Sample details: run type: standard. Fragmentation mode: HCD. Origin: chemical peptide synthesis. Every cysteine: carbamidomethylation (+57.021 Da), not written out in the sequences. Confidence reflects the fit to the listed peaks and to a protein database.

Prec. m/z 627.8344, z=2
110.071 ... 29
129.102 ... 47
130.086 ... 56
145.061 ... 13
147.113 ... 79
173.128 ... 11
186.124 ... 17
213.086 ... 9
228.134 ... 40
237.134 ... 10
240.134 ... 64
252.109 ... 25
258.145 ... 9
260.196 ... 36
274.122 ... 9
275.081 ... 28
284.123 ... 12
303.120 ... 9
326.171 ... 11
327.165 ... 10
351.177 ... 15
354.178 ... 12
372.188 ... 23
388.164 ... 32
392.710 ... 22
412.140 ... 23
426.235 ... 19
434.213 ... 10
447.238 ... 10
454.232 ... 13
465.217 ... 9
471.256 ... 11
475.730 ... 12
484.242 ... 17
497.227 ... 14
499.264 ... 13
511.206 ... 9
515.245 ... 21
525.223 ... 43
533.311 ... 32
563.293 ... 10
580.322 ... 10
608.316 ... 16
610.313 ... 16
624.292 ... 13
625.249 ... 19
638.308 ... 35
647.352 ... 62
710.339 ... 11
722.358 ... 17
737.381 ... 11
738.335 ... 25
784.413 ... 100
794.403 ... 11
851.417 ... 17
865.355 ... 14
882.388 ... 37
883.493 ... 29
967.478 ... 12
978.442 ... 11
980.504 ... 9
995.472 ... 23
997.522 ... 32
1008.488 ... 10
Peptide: GSLNVHNCLIK
Probability correct: 99%
Molecular formula: C53H91N17O16S; Backbone bonds with an ion: 9 of 10; Neutral mass: 1253.654 Da
What each peak is: y6+ = 784.41, y1+ = 147.11, b3-H2O+ = 240.13, y5+ = 647.35, y1-NH3+ = 130.09, y1-H2O+ = 129.10, internal-HNCL = 525.22, internal-LN = 228.13, b8+ = 882.39, y2+ = 260.20, internal-NCL = 388.16, y8+ = 997.52, y4+ = 533.31, imm. H = 110.07, internal-NC = 275.08, internal-HN = 252.11, b4+ = 372.19, b9+ = 995.47, internal-HNC = 412.14, y6++ = 392.71, b7+ = 722.36, b6+ = 608.32, internal-NVH = 351.18, b8-NH3+ = 865.36, y8++ = 499.26, b2+ = 145.06, b5-NH3+ = 454.23, b4-H2O+ = 354.18, a9+ = 967.48, b5+ = 471.26, b9-NH3+ = 978.44, internal-VH = 237.13, a6+ = 580.32, internal-VHNC = 511.21, internal-CL = 274.12, b3+ = 258.15, y8-NH3+ = 980.50, internal-NVHN = 465.22